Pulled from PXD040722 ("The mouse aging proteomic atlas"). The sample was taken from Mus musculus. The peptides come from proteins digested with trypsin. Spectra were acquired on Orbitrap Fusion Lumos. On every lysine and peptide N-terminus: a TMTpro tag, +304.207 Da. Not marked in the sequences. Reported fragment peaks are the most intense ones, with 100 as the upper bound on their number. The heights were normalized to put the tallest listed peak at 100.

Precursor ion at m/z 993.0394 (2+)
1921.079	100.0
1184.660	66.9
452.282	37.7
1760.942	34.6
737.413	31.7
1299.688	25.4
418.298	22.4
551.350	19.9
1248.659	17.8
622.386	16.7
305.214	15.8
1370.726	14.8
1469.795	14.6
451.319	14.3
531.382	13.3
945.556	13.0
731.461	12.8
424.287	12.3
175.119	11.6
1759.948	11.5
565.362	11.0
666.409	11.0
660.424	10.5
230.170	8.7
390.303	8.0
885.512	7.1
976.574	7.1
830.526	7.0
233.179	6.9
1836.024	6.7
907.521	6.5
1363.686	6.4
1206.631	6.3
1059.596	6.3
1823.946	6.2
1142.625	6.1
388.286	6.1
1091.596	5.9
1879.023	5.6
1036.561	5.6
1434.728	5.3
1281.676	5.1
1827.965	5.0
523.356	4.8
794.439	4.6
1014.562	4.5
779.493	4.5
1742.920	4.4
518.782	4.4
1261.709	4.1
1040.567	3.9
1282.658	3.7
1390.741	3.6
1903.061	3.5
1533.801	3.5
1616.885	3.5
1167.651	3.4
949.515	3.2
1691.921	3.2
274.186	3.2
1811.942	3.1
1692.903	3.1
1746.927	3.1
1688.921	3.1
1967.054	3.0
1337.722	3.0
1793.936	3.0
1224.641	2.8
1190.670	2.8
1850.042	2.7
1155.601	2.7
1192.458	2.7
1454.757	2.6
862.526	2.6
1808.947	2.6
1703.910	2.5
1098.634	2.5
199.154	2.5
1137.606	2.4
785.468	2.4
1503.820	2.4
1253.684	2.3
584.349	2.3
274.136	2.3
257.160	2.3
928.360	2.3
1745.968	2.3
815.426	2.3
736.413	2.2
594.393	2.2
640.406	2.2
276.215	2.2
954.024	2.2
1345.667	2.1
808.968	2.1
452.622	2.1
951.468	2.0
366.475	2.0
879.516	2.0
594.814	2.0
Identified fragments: 1184.660 [y11-CH4SO] | 452.282 [b1] | 737.413 [b4] | 1299.688 [y12-CH4SO] | 551.350 [b2] | 1248.659 [y11] | 622.386 [b3] | 305.214 [tag ion] | 1370.726 [y13-CH4SO] | 1469.795 [y14-CH4SO] | 424.287 [a1] | 175.119 [y1] | 885.512 [y8-CH4SO] | 907.521 [b6] | 1363.686 [y12] | 1206.631 [b9-H2O] | 1036.561 [b7] | 1434.728 [y13] | 523.356 [a2] | 794.439 [b5] | 1014.562 [y9-CH4SO] | 1533.801 [y14] | 949.515 [y8] | 274.186 [y2] | 1337.722 [b10] | 1793.936 [b14-NH3] | 1224.641 [b9] | 1137.606 [b8] | 584.349 [y5-CH4SO] | 257.160 [y2-NH3] | 594.393 [a3] | 1345.667 [y12-H2O]
Rank 1: FVAN[Deamidated]GIETSIQM[Oxidation]VVR [99%]
Modifications: deamidation on N4 and oxidation on M12; Precursor mass error: +0.9 ppm; Intensity explained: 44%; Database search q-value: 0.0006; Taxon: Mus musculus; Measured neutral mass: 1984.064 Da; Stretches of unproven order: Q11-V13